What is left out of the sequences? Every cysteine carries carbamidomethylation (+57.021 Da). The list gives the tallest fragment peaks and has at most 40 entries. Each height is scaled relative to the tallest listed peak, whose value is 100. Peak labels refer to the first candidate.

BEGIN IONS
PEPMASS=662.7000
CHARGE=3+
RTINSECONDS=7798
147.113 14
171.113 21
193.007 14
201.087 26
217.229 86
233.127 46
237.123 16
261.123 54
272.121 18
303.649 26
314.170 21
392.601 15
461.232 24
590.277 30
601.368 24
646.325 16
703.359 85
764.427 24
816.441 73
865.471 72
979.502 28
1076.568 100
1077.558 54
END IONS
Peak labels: 147.113 is y(1), 171.113 is b(2), 201.087 is internal AE, 233.127 is internal PY-CO, 261.123 is internal PY, 272.121 is internal AEA, 314.170 is internal EAL, 461.232 is y(4), 590.277 is y(5), 703.359 is y(6), 816.441 is y(7), 979.502 is y(8), 1076.568 is y(9)
Match: VAEALLAELPYILEENAK [90%]
Modifications: none; Mass error: +3.0 ppm; Intensity explained: 61%; Bonds covered: 8 of 17; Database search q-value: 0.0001; Source protein: Gamma-glutamyl phosphate reductase (proA, Q8DVM9); Position in protein: 33-50; Observed mass: 1985.078 Da; Order not shown by the fragments: V1-A2, E3-L9, E15-A17

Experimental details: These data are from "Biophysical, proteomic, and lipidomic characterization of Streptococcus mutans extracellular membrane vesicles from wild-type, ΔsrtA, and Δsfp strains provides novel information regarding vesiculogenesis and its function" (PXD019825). The material is from Streptococcus mutans serotype C. Conditions of this sample: material: cytoplasmic membrane; medium: Terleckyj defined medium; genotype: sfp deletion. The digesting enzyme was trypsin. Acquisition was done on Q Exactive HF.